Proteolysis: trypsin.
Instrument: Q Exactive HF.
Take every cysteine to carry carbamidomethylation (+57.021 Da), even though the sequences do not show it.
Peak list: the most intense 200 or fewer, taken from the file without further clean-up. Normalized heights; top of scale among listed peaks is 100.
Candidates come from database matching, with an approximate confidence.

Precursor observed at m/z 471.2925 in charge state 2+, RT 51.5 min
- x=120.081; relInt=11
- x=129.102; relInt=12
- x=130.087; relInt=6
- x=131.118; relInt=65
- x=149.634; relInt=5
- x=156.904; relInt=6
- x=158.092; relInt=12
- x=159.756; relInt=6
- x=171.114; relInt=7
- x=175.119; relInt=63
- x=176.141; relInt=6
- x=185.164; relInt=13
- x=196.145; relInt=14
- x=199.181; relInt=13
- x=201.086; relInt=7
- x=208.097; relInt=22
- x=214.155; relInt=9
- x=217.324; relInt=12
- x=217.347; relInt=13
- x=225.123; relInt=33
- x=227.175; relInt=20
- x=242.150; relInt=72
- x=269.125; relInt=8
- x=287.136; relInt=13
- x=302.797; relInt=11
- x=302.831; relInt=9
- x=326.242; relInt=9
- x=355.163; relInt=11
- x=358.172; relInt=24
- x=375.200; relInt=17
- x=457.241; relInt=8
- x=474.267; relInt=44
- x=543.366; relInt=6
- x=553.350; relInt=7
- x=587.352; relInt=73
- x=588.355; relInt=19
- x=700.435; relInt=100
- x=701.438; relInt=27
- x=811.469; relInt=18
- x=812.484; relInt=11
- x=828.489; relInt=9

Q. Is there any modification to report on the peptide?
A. Negative.

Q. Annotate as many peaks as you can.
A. 175.119 [y1 +R], 375.200 [y3 +AE], 474.267 [y4 +V], 587.352 [y5 +I], 700.435 [y6 +I], 828.489 [y7 +Q], 242.150 [b2 +LQ], 158.092 [y1-17], 287.136 [y2-17], 358.172 [y3-17], 457.241 [y4-17], 811.469 [y7-17], 225.123 [b2-17], 214.155 [a2], 171.114 [VA internal], 199.181 [II-28 internal], 201.086 [AE internal], 227.175 [II internal], 326.242 [IIV internal], 588.355 [y5 isotope], 701.438 [y6 isotope]

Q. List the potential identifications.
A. LQIIVAER
Assignment confidence: near certain, 99%

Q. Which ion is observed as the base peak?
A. m/z 700.435 corresponds to y6, i.e. the last 6 residues (IIVAER), charge 1+.